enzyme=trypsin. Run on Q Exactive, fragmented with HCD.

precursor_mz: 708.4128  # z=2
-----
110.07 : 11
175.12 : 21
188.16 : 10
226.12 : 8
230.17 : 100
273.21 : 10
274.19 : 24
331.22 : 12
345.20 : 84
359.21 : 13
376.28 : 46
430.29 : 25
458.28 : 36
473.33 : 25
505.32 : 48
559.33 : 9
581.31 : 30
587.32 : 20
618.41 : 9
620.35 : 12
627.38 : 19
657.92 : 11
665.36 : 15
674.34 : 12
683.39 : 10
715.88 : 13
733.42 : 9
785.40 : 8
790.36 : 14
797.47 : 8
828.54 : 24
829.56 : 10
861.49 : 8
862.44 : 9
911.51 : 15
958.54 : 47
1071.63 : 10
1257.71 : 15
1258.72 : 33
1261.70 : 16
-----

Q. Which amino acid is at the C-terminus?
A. It is lysine (K).

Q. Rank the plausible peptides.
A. [TMT6plex]-DLPGALDEK[TMT6plex] (99%)

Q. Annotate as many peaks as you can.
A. 376.28: y1+, 505.32: y2+, 620.35: y3+, 861.49: y6+, 958.54: y7+, 1071.63: y8+, 345.20: b1+, 458.28: b2+, 683.39: b5+, 911.51: b7+, 430.29: a2+, 226.12: internal-PGA, 230.17: whole tag